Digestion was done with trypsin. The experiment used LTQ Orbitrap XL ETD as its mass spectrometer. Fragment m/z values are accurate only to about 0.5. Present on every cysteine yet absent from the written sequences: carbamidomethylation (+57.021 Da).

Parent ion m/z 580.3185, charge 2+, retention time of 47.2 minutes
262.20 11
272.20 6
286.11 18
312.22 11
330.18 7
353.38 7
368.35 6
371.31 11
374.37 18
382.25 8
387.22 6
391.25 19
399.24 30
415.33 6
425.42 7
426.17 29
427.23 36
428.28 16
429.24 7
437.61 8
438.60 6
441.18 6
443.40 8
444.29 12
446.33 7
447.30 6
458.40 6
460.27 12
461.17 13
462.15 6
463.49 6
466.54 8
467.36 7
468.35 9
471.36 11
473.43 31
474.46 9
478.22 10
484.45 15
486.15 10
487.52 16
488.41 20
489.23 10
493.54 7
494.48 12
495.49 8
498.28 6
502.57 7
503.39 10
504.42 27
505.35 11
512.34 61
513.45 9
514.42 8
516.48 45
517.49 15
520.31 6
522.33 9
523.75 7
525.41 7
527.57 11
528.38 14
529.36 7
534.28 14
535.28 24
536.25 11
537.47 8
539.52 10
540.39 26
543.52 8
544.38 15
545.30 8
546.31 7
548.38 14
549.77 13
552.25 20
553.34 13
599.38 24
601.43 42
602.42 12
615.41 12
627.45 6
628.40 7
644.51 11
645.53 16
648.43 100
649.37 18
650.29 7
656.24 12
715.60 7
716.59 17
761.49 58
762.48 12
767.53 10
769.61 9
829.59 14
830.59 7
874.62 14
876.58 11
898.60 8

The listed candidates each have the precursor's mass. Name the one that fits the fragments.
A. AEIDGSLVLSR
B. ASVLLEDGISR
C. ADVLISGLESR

(C)
Number of matched b and y ions: 6 for A, 5 for B and 16 for C.

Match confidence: probable, 95%
Annotated peaks:
mz,ion
648.43,y6
512.34,b5
761.49,y7
399.24,b4
504.42,y4
599.38,b6
391.25,y3
649.37,y6 iso1
286.11,b3
487.52,y9++
874.62,y8
762.48,y7 iso1
505.35,y4 iso1
262.20,y2
371.31,a4
513.45,b5 iso1
898.60,b9
628.40,a7